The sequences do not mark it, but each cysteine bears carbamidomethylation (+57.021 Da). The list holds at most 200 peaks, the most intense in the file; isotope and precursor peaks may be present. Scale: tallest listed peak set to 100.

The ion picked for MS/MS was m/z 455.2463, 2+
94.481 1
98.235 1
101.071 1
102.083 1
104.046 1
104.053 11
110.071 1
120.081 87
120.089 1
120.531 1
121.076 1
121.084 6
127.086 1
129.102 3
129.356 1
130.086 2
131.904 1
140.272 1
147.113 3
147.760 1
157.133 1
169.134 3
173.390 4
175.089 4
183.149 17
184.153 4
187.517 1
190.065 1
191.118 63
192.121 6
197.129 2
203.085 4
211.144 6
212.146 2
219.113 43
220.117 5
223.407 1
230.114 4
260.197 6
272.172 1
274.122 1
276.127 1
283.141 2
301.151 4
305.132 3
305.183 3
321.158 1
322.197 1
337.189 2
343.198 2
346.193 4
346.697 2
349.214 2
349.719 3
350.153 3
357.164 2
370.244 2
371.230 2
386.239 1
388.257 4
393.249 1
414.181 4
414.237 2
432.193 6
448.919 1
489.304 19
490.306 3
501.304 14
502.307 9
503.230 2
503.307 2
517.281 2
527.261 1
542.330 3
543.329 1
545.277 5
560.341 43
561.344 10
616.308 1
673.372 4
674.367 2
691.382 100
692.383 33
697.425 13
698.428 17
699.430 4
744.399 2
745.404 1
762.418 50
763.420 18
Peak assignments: 147.113 y1 +K | 260.197 y2 +I | 388.257 y3 +Q | 489.304 y4 +T | 560.341 y5 +A | 691.382 y6 +M | 346.193 y6^2 | 762.418 y7 +A | 219.113 b2 +FA | 350.153 b3 +M | 129.102 y1-H2O | 130.086 y1-NH3 | 370.244 y3-H2O | 371.230 y3-NH3 | 542.330 y5-H2O | 673.372 y6-H2O | 337.189 y6-H2O^2 | 191.118 a2 | 175.089 internal AM-CO | 203.085 internal AM | 230.114 internal TQ | 274.122 internal AMA | 283.141 internal ATQ-H2O | 301.151 internal ATQ | 343.198 internal TQI | 414.237 internal ATQI | 432.193 internal MATQ | 101.071 imm. Q | 104.053 imm. M | 120.081 imm. F | 192.121 a2 iso1 | 220.117 b2 iso1 | 346.697 y6^2 iso1 | 490.306 y4 iso1 | 543.329 y5-H2O iso1 | 561.344 y5 iso1 | 692.383 y6 iso1 | 763.420 y7 iso1
ID: FAMATQIK
How sure: high, 99%
Modifications: none; Chemical formula: C41H68N10O11S; Monoisotopic mass: 908.4790 Da; Precursor mass error: -1.0 ppm; Share of listed intensity explained: 78%; Cleavages seen: 7 of 7; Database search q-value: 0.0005; Neutral mass: 908.478 Da; Peptide ends: one end was not made by the enzyme; Order taken from the database: none

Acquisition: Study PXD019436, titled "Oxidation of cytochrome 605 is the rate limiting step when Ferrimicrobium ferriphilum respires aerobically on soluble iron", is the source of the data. The sample material stems from Ferrimicrobium acidiphilum DSM 19497. Experimental condition: run type: fraction series; strain: DSM 19497; material: cells; fraction: basic reverse phase fraction 10. Proteolysis: trypsin. Run on Orbitrap Fusion, fragmented with HCD.